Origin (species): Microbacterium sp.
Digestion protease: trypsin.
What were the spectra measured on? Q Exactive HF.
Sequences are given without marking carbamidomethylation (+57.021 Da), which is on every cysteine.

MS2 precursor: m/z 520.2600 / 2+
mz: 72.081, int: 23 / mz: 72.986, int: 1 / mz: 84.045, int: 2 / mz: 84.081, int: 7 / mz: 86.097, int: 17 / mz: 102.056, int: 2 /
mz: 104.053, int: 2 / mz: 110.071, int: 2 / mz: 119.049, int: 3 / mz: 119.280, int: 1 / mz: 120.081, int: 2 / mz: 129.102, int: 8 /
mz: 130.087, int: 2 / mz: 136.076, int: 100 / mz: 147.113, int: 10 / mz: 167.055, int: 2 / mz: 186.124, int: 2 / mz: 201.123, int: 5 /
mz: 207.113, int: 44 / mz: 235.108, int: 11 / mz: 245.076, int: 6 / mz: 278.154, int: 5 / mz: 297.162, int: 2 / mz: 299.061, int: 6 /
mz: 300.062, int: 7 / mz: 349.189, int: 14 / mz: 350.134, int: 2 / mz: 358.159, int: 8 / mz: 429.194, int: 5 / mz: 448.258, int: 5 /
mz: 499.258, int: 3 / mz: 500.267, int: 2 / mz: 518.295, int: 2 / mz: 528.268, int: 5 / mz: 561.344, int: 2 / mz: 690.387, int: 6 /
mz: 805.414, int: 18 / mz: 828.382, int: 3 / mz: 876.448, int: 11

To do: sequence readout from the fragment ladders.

With m/z 520.2600 and charge 2+, the precursor has a neutral mass of 1038.505 Da.

Here is the y series, read from the C-terminus and starting from water plus a proton (19.018):
y1 147.113: +128.095 = K
y2 278.154: +131.041 = M
y3 349.189: +71.035 = A
y4 448.258: +99.069 = V
y5 561.344: +113.086 = L/I
y6 690.387: +129.043 = E
y7 805.414: +115.027 = D
y8 876.448: +71.034 = A
MH+ minus the last y ion: 163.06 = Y

Reading the b ions from the N-terminus, with a proton (1.007) as the start:
b2 235.108: +234.101 = perhaps A + Y, or F + S, or H + P (order unknown)
b3 350.134: +115.026 = D

The matched peptide is YADELVAMK, calculated mass 1038.506 Da. The mass differences alone cannot distinguish L from I.

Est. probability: 99%
Peak annotations: 147.113: y1, 278.154: y2, 349.189: y3, 448.258: y4, 561.344: y5, 690.387: y6, 805.414: y7, 876.448: y8, 235.108: b2, 350.134: b3, 129.102: y1-H2O, 130.087: y1-NH3, 207.113: a2, 245.076: internal DE, 358.159: internal DEL, 429.194: internal ADEL, 72.081: imm(V), 84.045: imm(E-H2O), 84.081: imm(K-NH3), 86.097: imm(L/I), 102.056: imm(E), 104.053: imm(M), 136.076: imm(Y)